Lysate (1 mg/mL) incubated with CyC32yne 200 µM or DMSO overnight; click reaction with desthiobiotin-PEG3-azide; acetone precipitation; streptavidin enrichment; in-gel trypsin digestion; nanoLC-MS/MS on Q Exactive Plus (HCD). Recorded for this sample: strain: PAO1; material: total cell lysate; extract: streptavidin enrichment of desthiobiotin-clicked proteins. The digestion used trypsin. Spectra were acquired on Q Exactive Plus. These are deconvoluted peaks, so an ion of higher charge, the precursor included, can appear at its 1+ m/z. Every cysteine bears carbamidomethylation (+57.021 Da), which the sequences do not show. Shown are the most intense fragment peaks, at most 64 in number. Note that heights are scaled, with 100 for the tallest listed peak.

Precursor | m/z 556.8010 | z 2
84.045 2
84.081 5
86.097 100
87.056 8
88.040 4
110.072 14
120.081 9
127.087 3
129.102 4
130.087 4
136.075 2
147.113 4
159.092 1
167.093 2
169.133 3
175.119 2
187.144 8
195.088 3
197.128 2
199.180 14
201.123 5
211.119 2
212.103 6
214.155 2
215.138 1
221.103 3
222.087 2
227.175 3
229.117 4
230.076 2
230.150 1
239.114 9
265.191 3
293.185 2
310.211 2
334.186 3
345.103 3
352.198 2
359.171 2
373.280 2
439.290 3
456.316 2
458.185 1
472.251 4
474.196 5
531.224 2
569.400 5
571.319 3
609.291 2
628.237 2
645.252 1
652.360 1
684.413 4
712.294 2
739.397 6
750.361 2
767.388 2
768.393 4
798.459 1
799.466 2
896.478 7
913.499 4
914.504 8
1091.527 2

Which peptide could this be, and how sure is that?
DLAELVPEAR
Assignment confidence: 98%

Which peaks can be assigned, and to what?
y1: 175.119
y4: 472.251
y5: 571.319
b2: 229.117
a1: 88.040
a2: 201.123
int. LVP: 310.211
immonium E-H2O: 84.045
immonium L/I: 86.097

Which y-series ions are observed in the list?
y1, y4 and y5.

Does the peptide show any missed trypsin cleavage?
Count: 0.

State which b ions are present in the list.
b2.

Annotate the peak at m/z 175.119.
The ion y1 gives the peak at m/z 175.119; it corresponds to the last residue (R), charge 1+.